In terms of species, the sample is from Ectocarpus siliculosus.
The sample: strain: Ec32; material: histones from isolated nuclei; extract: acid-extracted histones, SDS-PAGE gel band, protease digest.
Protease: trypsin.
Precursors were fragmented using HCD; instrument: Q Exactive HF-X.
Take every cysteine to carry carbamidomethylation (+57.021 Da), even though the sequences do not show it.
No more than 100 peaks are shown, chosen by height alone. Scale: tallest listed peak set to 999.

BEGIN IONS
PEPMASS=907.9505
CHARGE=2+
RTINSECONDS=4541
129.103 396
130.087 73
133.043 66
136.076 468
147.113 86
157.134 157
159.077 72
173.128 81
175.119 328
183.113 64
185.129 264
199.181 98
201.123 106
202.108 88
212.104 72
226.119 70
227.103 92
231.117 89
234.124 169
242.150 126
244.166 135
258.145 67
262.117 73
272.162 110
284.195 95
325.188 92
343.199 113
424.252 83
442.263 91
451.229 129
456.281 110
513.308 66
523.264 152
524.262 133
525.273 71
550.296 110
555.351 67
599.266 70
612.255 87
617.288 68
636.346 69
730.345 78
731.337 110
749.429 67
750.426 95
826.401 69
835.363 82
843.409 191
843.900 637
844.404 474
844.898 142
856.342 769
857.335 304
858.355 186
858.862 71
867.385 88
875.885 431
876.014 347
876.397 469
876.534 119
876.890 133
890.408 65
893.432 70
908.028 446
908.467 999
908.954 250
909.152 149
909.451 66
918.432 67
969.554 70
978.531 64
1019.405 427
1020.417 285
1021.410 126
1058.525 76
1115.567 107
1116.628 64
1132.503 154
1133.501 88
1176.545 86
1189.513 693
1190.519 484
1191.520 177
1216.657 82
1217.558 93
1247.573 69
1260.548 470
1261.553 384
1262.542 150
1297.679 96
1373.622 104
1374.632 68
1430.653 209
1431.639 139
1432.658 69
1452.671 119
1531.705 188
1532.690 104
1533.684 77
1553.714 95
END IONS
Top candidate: ALVTGLAGLYPCTYCR, 0.99
PTMs: only the fixed ones; Molecular formula: C80H127N21O23S2; Calculated monoisotopic mass: 1813.8855 Da; Precursor mass error: +0.5 ppm; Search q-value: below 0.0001; Taxon: Ectocarpus siliculosus; Order taken from the database: A1-L2, P11-C12, T13-C15
Peak annotations:
133.043	Imm-C(cam)
136.076	Imm-Y
157.134	a2
175.119	y1
185.129	b2
242.150	GLA internal
258.145	VTG internal
272.162	TGL internal
284.195	b3
343.199	TGLA internal
424.252	b5-18
442.263	b5
555.351	b6
599.266	y4
856.342	y6
1019.405	y7
1020.417	y7 iso1
1132.503	y8
1133.501	y8 iso1
1189.513	y9
1190.519	y9 iso1
1191.520	y9 iso2
1216.657	b12
1260.548	y10
1261.553	y10 iso1
1373.622	y11
1374.632	y11 iso1
1430.653	y12
1531.705	y13